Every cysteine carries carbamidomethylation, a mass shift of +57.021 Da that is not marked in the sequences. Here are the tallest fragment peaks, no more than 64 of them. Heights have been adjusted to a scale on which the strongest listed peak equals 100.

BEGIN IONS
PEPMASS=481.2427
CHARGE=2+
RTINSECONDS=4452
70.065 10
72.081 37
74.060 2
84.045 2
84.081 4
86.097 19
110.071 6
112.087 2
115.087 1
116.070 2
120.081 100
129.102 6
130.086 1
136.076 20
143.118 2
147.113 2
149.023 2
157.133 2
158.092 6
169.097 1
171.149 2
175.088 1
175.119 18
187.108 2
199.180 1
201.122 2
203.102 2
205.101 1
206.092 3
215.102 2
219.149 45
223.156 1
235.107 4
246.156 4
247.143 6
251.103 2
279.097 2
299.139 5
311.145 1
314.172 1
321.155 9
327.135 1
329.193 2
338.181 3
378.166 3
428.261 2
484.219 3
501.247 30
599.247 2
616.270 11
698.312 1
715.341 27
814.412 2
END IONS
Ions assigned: immonium V = 72.081; immonium R-NH3 = 112.087; immonium F = 120.081; immonium Y = 136.076; y1-NH3 = 158.092; y1 = 175.119; internal VD-CO = 187.108; internal VD = 215.102; a2 = 219.149; b2 = 247.143; internal DY-CO = 251.103; internal DY = 279.097; internal YY-CO = 299.139; internal VVD = 314.172; y2-NH3 = 321.155; internal YY = 327.135; y2 = 338.181; internal VDY = 378.166; y3-NH3 = 484.219; y3 = 501.247; y4-NH3 = 599.247; y4 = 616.270; y5-NH3 = 698.312; y5 = 715.341; y6 = 814.412
Top candidate: FVVDYYR (99%)
Chemical formula: C47H64N10O12; Calculated mass: 960.4705 Da; Bond coverage: 6 of 6; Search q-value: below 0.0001; Protein match: Dolichyl-diphosphooligosaccharide--protein glycosyltransferase 48 kDa subunit (G4V7R9); Location: 365-371; Species: Schistosoma mansoni

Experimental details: Sample source (organism): Schistosoma mansoni. The sample: material: male head; time: adult, 45 days after mouse infection; sex: male. Enzyme used for proteolysis: trypsin.